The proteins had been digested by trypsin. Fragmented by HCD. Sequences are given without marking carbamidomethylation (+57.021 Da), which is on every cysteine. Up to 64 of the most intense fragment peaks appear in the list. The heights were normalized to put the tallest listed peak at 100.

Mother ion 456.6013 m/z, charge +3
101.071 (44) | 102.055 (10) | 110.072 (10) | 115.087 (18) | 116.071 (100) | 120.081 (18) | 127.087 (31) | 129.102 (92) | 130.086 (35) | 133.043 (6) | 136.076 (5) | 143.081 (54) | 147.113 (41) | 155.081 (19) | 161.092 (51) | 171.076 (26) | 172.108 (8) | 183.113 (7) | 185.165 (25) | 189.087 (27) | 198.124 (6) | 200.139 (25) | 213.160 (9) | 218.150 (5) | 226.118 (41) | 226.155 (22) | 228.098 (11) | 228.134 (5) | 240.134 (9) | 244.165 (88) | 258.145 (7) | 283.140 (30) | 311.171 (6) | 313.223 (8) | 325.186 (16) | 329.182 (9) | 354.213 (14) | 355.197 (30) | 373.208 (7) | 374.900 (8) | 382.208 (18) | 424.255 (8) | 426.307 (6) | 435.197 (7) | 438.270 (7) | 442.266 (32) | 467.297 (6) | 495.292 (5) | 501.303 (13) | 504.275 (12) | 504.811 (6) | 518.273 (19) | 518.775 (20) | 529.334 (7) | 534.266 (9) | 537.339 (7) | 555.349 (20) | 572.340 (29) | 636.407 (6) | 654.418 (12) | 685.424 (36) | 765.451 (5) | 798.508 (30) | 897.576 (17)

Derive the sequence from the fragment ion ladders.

Precursor at m/z 456.6013 and 3+, hence neutral mass 1366.782 Da.

We read the y series from the C-terminus, starting from water plus a proton (19.018):
y1 147.113: +128.095 = K
y2 244.165: +97.052 = P
y3 373.208: +129.043 = E
y4 501.303: +128.095 = K
y5 572.340: +71.037 = A
y6 685.424: +113.084 = L/I
y7 798.508: +113.084 = L/I
y8 897.576: +99.068 = V
Spacing between the final y ion and MH+: 470.21 = an open gap

So far the sequence reads <470.21>VLLAKEPK, with masses in place of the unread parts. Each L may be isoleucine.

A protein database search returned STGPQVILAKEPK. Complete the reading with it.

470.21 = STGPQ (calculated 470.213)
Its calculated mass is 1366.782 Da, and the precursor gives 1366.782.

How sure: 0.99
Fragment matches:
101.071,Q immonium
102.055,E immonium
129.102,y1-18
130.086,y1-17
147.113,y1
161.092,a2
171.076,b2-18
189.087,b2
226.155,y2-18
228.098,b3-18
244.165,y2
283.140,internal GPQ
311.171,internal AKE-18
313.223,internal LAK
325.186,internal PQV
329.182,internal AKE
355.197,y3-18
373.208,y3
374.900,y10^3
382.208,internal GPQV
426.307,internal ILAK
438.270,internal PQVI
442.266,internal LAKE
501.303,y4
504.811,y9-17^2
572.340,y5
685.424,y6
798.508,y7
897.576,y8